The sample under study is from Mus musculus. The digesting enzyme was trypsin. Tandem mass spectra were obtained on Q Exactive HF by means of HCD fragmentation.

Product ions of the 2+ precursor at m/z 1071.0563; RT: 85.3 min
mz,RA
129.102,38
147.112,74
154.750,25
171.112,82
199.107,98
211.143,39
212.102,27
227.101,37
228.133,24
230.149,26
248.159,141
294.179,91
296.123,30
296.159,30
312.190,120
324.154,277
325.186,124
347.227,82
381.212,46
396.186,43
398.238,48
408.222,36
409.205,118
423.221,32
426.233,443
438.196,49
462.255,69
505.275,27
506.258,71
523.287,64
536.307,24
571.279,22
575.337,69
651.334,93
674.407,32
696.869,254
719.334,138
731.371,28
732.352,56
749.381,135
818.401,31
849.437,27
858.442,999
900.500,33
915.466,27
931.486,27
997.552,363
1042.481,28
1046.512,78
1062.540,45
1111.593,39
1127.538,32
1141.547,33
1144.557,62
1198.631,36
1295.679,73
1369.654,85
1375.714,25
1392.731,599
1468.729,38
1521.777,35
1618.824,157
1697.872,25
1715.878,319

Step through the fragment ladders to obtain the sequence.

For precursor m/z 1071.0563 and charge 2+: neutral mass 2140.098 Da.

y-ion ladder, read starting at the C-terminus, from H2O plus a proton (19.018):
y1 147.112: +128.094 = K
y2 248.159: +101.047 = T
y3 347.227: +99.068 = V
y4 462.255: +115.028 = D
y5 575.337: +113.082 = L/I
y6 674.407: +99.070 = V
y8 900.500: +226.093 = a gap that may be E + P (this step gives no order)
y9 997.552: +97.052 = P
y10 1111.593: +114.041 = N
y11 1198.631: +87.038 = S
y12 1295.679: +97.048 = P
y13 1392.731: +97.052 = P
y14 1521.777: +129.046 = E
y15 1618.824: +97.047 = P
y16 1715.878: +97.054 = P
Delta mass, final y ion to intact peptide (MH+): 425.23 = an unassigned stretch

The b series goes from the N-terminus, and its starting value is a proton (1.007):
b2 199.107: +198.100 = a gap that may be P + T (this step gives no order)
b3 312.190: +113.083 = L/I
b4 426.233: +114.043 = N
b5 523.287: +97.054 = P
b7 749.381: +226.094 = a gap that may be E + P (this step gives no order)
b(n) 1144.557: +395.176 = an unassigned stretch

What the steps support is {198.100}LNPPEPPSNP{226.093}VLDVTK; they leave the rest open. Read L as L or I.

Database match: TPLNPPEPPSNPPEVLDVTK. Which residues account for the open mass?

198.100 = TP (calculated 198.100)
226.093 = PE (calculated 226.095)
The peptide's calculated mass is 2140.105 Da.

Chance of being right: 99%
Explained peaks:
mz,ion
858.442,y16++
1392.731,y13
426.233,b4
997.552,y9
1715.878,y16
324.154,int. PPE
696.869,y13++
1618.824,y15
248.159,y2
749.381,b7
325.186,int. PLN
312.190,b3
409.205,b4-NH3
199.107,b2
651.334,int. PPEVLD
294.179,b3-H2O
347.227,y3
171.112,a2
147.112,y1
1295.679,y12
506.258,b5-NH3
462.255,y4
575.337,y5
523.287,b5
1144.557,b11
732.352,b7-NH3
438.196,int. NPPE
398.238,a4
1062.540,precursor-NH3++
396.186,int. PPSN
211.143,int. PL
1111.593,y10
129.102,y1-H2O
227.101,int. PE
1198.631,y11
408.222,b4-H2O
1521.777,y14
900.500,y8
674.407,y6
1127.538,b11-NH3
423.221,int. PPEV
731.371,b7-H2O
212.102,int. NP
505.275,b5-H2O
849.437,y16-H2O++
915.466,y17++
230.149,y2-H2O
1697.872,y16-H2O
1375.714,y13-NH3
536.307,int. PPEVL
228.133,int. LN